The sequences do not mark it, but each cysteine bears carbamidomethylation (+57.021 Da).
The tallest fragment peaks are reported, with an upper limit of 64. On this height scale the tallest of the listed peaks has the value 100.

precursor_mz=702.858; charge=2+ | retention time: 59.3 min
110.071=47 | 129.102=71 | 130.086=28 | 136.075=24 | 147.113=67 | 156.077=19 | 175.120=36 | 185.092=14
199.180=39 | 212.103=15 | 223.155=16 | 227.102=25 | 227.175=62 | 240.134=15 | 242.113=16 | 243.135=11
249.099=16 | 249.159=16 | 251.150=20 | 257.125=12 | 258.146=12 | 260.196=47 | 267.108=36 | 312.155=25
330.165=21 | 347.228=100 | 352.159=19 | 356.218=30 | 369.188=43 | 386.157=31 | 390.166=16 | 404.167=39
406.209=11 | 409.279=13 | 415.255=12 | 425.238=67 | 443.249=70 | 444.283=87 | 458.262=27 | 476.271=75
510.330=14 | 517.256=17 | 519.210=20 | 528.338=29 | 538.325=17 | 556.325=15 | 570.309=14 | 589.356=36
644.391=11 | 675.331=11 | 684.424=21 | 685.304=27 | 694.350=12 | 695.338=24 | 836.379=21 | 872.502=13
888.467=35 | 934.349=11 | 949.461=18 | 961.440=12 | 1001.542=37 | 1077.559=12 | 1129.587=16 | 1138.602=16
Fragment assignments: y_3 at 347.23 | y_4 at 444.28 | y_1-H2O at 129.10 | int. ITID at 443.25 | y_1 at 147.11 | H immonium at 110.07 | y_2 at 260.20 | b_3 at 404.17 | y_9 at 1001.54 | b_2 at 267.11 | y_8 at 888.47 | b_3-H2O at 386.16 | y_1-NH3 at 130.09 | int. TID-H2O at 312.16 | int. TID at 330.17 | b_4 at 517.26 | y_10 at 1138.60 | b_2-H2O at 249.10 | b_8 at 961.44 | p-NH3++ at 694.35
Proposed peptide: EHHITIDDPSLK (very strong)
Modified residues: none
Calculated mass: 1403.7045 Da
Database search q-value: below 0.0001
Protein's organism: Mus musculus

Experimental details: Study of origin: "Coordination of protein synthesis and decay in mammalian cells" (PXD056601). Species of origin: Mus musculus. The peptides come from proteins digested with trypsin. Spectra were acquired by HCD fragmentation; the instrument was Orbitrap Exploris 480.